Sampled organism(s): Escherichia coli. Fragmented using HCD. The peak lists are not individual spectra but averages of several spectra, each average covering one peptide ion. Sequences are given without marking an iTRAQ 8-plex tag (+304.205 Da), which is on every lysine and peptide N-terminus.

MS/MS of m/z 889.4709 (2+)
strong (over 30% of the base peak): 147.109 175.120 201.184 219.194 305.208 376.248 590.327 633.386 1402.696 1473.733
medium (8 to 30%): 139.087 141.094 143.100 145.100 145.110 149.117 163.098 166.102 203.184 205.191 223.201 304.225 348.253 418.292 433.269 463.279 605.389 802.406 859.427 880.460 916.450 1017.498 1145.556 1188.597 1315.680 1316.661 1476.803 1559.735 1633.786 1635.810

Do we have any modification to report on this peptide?
No modification to report.

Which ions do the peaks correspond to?
y1 +R 175.120
y5 590.327
y7 +PD 802.406
y8 +G 859.427
y9 +G 916.450
y10 +T 1017.498
y11 +Q 1145.556
y14 +SGI 1402.696
b1 +A 376.248
b2 +S 463.279
b4 +GI 633.386
a1 348.253
a4 605.389
parent-H2O^2 880.460
tag ion 305.208

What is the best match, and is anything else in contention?
ASGIQTGGPDSLSQR, very high, 99%

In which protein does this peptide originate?
UPF0178 protein YaiI (yaiI, P0A8D3), residues 117 to 131.